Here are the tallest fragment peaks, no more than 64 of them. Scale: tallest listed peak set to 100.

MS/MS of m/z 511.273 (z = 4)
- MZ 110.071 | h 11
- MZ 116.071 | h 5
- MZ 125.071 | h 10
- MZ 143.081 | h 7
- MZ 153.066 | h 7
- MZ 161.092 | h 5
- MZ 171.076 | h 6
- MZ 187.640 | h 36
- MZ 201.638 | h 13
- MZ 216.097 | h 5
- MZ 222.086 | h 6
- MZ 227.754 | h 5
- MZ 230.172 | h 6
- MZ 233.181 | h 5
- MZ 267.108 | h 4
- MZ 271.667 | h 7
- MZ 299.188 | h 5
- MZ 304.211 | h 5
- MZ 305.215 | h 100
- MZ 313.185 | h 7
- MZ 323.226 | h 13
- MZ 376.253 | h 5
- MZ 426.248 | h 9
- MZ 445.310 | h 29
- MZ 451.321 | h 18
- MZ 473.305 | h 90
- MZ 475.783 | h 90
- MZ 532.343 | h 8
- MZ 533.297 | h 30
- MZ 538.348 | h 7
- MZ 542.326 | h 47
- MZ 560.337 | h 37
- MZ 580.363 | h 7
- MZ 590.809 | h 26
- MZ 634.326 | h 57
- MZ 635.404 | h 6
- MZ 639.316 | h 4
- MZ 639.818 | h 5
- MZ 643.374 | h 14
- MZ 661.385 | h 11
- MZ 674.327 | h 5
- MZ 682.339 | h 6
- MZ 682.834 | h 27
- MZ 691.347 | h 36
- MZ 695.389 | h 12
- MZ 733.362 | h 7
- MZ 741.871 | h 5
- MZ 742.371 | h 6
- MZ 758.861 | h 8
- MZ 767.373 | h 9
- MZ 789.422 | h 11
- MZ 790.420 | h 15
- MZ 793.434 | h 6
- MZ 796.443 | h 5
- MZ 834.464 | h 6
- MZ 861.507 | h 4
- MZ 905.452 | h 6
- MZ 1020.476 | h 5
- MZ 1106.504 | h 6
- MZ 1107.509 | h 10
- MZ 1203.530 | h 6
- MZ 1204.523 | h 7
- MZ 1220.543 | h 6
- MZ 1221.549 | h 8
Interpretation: (tmtpro)-PASTNSDDVRDEK(tmtpro) - 0.99
Modifications: a TMTpro tag on the N-terminus and a TMTpro tag on K13
Molecular formula: C72[13C]14H142N20[15N]4O32
Backbone bonds with an ion: 11 of 12
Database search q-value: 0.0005
Protein: Glucose-6-phosphate 1-dehydrogenase (G6PD, P11413)
Protein positions: 276-288
Matched peaks: [(305.215, "cleaved tag"), (475.783, "y5²⁺"), (473.305, "b2"), (634.326, "y8²⁺"), (542.326, "b3-H2O"), (560.337, "b3"), (691.347, "y9²⁺"), (533.297, "y6²⁺"), (445.310, "a2"), (682.834, "y9-NH3²⁺"), (590.809, "y7²⁺"), (451.321, "y1"), (643.374, "b4-H2O"), (695.389, "y3"), (661.385, "b4"), (426.248, "y4²⁺"), (532.343, "a3"), (733.362, "y10-NH3²⁺"), (580.363, "y2"), (682.339, "y9-H2O²⁺"), (742.371, "y10²⁺ M+1"), (834.464, "y4-NH3"), (741.871, "y10²⁺"), (216.097, "internal TN")]

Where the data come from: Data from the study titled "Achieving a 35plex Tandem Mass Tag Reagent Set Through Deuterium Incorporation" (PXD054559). In terms of species, the sample is from Homo sapiens. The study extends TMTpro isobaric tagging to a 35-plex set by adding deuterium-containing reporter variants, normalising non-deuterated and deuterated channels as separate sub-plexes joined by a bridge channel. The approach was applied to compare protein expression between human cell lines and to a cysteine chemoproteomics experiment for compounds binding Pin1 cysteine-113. Conditions of this sample: material: cells. The sample was digested using trypsin. The data were collected using HCD fragmentation.